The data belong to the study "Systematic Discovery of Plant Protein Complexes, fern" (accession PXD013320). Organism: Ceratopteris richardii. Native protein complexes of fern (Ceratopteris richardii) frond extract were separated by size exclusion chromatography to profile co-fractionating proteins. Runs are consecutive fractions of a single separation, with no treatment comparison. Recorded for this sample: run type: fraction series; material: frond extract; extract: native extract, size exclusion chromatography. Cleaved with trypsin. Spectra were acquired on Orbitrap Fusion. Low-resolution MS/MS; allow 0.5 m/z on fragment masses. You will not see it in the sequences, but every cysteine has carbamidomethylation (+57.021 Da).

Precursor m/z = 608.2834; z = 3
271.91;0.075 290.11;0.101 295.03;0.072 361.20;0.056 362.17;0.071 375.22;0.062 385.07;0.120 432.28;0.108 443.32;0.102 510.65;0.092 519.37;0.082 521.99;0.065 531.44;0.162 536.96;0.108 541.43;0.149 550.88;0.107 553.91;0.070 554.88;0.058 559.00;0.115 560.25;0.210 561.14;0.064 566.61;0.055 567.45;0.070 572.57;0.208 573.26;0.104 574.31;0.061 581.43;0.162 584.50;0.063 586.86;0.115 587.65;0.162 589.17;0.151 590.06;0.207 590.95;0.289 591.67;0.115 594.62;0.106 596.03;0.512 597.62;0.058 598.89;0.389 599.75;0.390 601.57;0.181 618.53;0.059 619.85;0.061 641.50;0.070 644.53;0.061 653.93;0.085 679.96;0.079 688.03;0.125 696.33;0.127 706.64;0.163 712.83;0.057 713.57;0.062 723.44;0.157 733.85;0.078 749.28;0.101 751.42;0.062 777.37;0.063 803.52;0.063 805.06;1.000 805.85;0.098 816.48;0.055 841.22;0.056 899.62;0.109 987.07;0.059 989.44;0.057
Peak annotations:
m/z 375.22: y3
m/z 432.28: y4
m/z 560.25: y5
m/z 561.14: y5 isotope
m/z 696.33: b12²⁺ or a7
m/z 723.44: y6
m/z 805.06: y14²⁺
Candidate: TLDGEHANDFYQGSLR - 90%
Chemical formula: C78H115N23O28
Precursor mass error: +0.1 ppm
Backbone bonds with an ion: 5 of 15